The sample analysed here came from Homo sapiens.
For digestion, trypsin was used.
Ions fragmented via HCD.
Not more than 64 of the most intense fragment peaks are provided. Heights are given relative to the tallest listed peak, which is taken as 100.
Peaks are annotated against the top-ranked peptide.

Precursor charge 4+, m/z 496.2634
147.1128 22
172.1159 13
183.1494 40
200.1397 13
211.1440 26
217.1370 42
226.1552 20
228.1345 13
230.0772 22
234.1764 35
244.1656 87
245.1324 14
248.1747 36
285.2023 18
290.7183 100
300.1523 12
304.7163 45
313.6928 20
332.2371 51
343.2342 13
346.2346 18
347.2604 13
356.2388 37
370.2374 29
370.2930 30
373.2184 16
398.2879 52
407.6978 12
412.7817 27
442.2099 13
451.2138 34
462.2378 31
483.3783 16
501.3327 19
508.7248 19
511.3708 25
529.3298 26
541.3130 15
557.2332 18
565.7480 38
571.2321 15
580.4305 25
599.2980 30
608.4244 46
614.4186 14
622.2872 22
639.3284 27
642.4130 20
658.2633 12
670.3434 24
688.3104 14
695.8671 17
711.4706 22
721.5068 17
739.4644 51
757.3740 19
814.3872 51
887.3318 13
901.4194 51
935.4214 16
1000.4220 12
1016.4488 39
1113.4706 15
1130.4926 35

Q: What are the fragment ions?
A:
ion	m/z
y_2	244.1656
b_3	398.2879
b_6	739.4644
y_8	814.3872
y_9	901.4194
b_5	608.4244
b_5 2+	304.7163
int LM-CO	217.1370
int IP-CO	183.1494
y_10	1016.4488
y_11 2+	565.7480
b_4 2+	248.1747
y_11	1130.4926
y_9 2+	451.2138
y_4	462.2378
y_5	599.2980
a_3	370.2930
b_6 2+	370.2374
int IP	211.1440
a_5	580.4305
y_12 2+	622.2872
y_1	147.1128
int ND	230.0772
a_6	711.4706
y_2-H2O	226.1552
y_10 2+	508.7248
b_2	285.2023
y_11-NH3 2+	557.2332
y_11-NH3	1113.4706
b_9 2+	541.3130
int LM	245.1324
int LN-CO	200.1397
int LN	228.1345
y_9-H2O 2+	442.2099
y_8 2+	407.6978
y_5 2+	300.1523

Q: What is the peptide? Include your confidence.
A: RKIPLMLNDSGSAHSMPK
Confidence: almost certain, 99%

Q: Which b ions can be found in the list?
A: b2, b3, b4, b5, b6 and b9.

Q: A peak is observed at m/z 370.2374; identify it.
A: mz=370.2374; ion=b_6 2+; description=the first 6 residues (RKIPLM), charge 2+

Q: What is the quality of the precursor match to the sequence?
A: Since the calculated m/z is 496.2632, the error works out to +0.4 ppm.